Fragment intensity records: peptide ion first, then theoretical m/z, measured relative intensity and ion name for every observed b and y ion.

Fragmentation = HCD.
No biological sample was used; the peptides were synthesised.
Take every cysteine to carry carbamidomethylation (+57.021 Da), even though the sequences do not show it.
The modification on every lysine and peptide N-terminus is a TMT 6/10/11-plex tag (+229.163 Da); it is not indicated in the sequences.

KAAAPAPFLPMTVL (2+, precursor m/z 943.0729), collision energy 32
231.170	1 = y2
332.218	3 = y3
533.345	6 = b7²⁺
560.311	21 = y5
587.428	4 = b1
606.879	72 = b8²⁺
658.465	3 = b2
663.421	100 = b9²⁺
673.395	3 = y6
711.947	3 = b10²⁺
729.502	6 = b3
777.468	8 = b11²⁺
800.539	21 = b4
827.991	6 = b12²⁺
897.592	1 = b5
917.516	1 = y8
968.629	20 = b6
1212.750	13 = b8
1325.835	31 = b9

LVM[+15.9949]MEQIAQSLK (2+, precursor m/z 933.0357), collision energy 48
343.254	100 = b1
376.276	40 = y1
442.323	51 = b2
489.360	13 = y2
576.392	15 = y3
589.358	5 = b3
704.450	6 = y4
720.399	1 = b4
775.488	9 = y5
849.441	2 = b5
888.572	2 = y6
977.500	2 = b6

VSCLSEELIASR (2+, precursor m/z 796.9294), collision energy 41
175.119	91 = y1
262.151	17 = y2
329.239	64 = b1
333.188	17 = y3
416.271	20 = b2
446.272	14 = y4
559.356	41 = y5
576.301	48 = b3
688.399	32 = y6
689.385	41 = b4
776.417	33 = b5
817.441	11 = y7
904.473	33 = y8
905.460	51 = b6
1017.557	14 = y9
1034.503	100 = b7
1147.587	32 = b8
1177.588	16 = y10
1260.671	5 = b9
1264.620	53 = y11
1418.740	16 = b11

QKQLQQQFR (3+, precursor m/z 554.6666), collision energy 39
120.081	21 = F immonium
175.119	100 = y1
322.187	7 = y2
422.276	49 = b3²⁺
450.246	6 = y3
478.818	50 = b4²⁺
542.848	62 = b5²⁺
578.305	16 = y4
606.877	43 = b6²⁺
652.885	24 = y8²⁺
670.906	45 = b7²⁺
706.363	20 = y5
744.440	28 = b8²⁺
819.447	16 = y6
947.506	10 = y7

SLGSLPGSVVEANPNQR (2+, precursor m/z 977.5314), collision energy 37
175.119	25 = y1
303.178	7 = y2
317.202	62 = b1
417.220	2 = y3
430.286	25 = b2
487.308	48 = b3
514.273	34 = y4
574.340	100 = b4
628.316	9 = y5
687.424	51 = b5
699.353	37 = y6
784.477	1 = b6
828.396	9 = y7
841.498	6 = b7
927.464	10 = y8
928.530	14 = b8
1026.533	6 = y9
1027.599	11 = b9
1113.565	5 = y10
1126.667	5 = b10
1170.586	9 = y11
1255.710	5 = b11
1267.639	65 = y12
1326.747	2 = b12
1380.723	7 = y13
1440.790	2 = b13
1467.755	6 = y14
1524.776	12 = y15
1637.861	5 = y16
1779.944	4 = b16

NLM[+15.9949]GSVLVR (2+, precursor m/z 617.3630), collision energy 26
175.119	100 = y1
274.187	4 = y2
344.213	35 = b1
387.271	4 = y3
457.297	26 = b2
486.340	3 = y4
573.372	3 = y5
604.333	10 = b3
630.393	20 = y6
661.354	4 = b4
748.386	12 = b5
777.429	13 = y7
847.455	43 = b6
890.513	15 = y8
960.539	34 = b7
1059.607	33 = b8

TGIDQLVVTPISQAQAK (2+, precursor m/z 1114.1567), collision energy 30
331.218	8 = b1
376.276	29 = y1
388.239	8 = b2
447.313	25 = y2
501.323	17 = b3
575.371	17 = y3
616.350	83 = b4
646.409	21 = y4
744.409	33 = b5
774.467	8 = y5
857.493	58 = b6
861.499	29 = y6
956.561	75 = b7
1055.630	67 = b8
1071.636	100 = y8
1156.677	58 = b9
1172.684	67 = y9
1271.752	50 = y10
1366.814	8 = b11
1370.820	38 = y11
1483.905	12 = y12
1611.963	29 = y13
1652.942	4 = b14
1726.990	8 = y14

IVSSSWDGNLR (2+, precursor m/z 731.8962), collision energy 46
175.119	71 = y1
288.203	10 = y2
343.254	68 = b1
402.246	3 = y3
442.323	29 = b2
459.267	100 = y4
529.355	21 = b3
574.294	5 = y5
616.387	19 = b4
703.419	18 = b5
760.374	3 = y6
847.406	3 = y7
934.438	2 = y8
1004.525	5 = b7
1021.470	4 = y9
1061.547	2 = b8
1120.538	3 = y10
1288.673	1 = b10

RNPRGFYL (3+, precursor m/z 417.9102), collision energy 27
132.102	100 = y1
193.639	34 = b1²⁺
250.661	50 = b2²⁺
295.165	26 = y2
377.238	13 = b4²⁺
405.748	11 = b5²⁺
479.283	39 = b6²⁺
560.814	97 = b7²⁺
752.409	32 = y6
866.452	8 = y7

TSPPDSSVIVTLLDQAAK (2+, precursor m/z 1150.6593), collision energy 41
331.218	70 = b1
376.276	63 = y1
418.250	100 = b2
447.313	52 = y2
518.350	41 = y3
646.409	70 = y4
727.382	64 = b5
761.435	29 = y5
814.414	18 = b6
874.520	22 = y6
901.446	27 = b7
987.604	21 = y7
1000.515	33 = b8
1088.651	26 = y8
1113.599	33 = b9
1187.720	16 = y9
1212.667	15 = b10
1300.804	12 = y10
1573.936	4 = y13